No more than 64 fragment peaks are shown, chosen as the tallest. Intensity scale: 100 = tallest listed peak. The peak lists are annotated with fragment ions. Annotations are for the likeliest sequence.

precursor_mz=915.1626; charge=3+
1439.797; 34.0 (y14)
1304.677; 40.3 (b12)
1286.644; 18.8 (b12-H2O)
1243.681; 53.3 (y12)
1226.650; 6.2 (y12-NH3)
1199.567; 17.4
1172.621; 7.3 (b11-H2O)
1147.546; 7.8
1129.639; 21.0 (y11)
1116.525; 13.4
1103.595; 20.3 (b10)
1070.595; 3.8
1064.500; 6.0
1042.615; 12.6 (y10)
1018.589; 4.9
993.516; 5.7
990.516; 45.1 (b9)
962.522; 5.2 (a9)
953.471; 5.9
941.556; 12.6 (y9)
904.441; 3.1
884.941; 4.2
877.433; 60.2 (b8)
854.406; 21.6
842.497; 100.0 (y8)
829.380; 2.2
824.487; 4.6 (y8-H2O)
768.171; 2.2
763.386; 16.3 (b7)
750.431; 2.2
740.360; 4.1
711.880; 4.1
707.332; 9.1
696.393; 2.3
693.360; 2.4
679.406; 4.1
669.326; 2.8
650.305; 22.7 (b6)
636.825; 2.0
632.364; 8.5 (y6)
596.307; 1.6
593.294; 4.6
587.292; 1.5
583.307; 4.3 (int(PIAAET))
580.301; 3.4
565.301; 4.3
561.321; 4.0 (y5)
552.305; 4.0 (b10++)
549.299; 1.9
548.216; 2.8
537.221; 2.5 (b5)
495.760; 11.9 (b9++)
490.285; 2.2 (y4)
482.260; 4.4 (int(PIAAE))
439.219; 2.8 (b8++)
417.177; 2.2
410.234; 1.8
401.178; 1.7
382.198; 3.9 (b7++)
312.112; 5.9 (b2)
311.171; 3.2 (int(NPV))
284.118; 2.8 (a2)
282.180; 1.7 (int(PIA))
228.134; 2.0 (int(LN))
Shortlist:
#1 HC[Propionamide]PGAILNIISNPVNSTVPIAAETLK (prob. 0.75)
Neutral mass: 2742.466 Da

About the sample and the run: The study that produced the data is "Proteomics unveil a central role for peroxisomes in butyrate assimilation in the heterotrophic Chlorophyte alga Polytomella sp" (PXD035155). The sample was taken from Polytomella sp. SAG 198.80. Experimental condition: strain: SAG 198.80; material: cells; medium: HBP medium with butyrate (1 gC/L); time: exponential growth phase. Proteolysis: trypsin. Note that the instrument was Q Exactive HF.